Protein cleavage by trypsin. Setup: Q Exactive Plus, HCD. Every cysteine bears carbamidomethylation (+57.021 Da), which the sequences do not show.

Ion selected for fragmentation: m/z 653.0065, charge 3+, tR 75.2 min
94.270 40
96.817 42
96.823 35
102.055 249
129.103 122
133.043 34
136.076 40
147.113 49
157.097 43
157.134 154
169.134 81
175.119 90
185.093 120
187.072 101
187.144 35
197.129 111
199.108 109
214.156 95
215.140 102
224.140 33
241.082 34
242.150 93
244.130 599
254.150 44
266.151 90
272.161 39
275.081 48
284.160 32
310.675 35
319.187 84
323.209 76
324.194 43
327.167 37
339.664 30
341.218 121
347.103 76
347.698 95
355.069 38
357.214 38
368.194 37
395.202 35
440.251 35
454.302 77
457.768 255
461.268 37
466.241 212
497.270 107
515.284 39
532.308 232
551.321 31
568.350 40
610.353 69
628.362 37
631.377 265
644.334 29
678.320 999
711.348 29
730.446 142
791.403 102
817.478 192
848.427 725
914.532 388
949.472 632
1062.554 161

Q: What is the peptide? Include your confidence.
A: {"QIVLNCGEEPSVVANTVK": "99%"}

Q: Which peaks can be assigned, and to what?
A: immonium E at 102.055, y_1-H2O at 129.103, immonium C(cam) at 133.043, y_1 at 147.113, a_2 at 214.156, b_2-H2O at 224.140, b_2 at 242.150, PSV-H2O internal at 266.151, PSV internal at 284.160, b_3-H2O at 323.209, b_3-NH3 at 324.194, b_3 at 341.218, CGE internal at 347.103, y_7-NH3 2+ at 357.214, b_4 at 454.302, y_9 2+ at 457.768, y_4 at 461.268, y_5-NH3 at 515.284, y_5 at 532.308, b_5-NH3 at 551.321, b_5 at 568.350, y_6 at 631.377, b_6-NH3 at 711.348, y_7 at 730.446, y_8 at 817.478, y_9 at 914.532

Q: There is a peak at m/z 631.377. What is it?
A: m/z 631.377 is labelled y_6, which refers to the last 6 residues (VANTVK), charge 1+.

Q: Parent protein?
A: Chaperonin GroEL (groEL, P0A6F7), residues 453 to 470.

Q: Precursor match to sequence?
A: Theory gives m/z 653.0068; the error is then -0.5 ppm.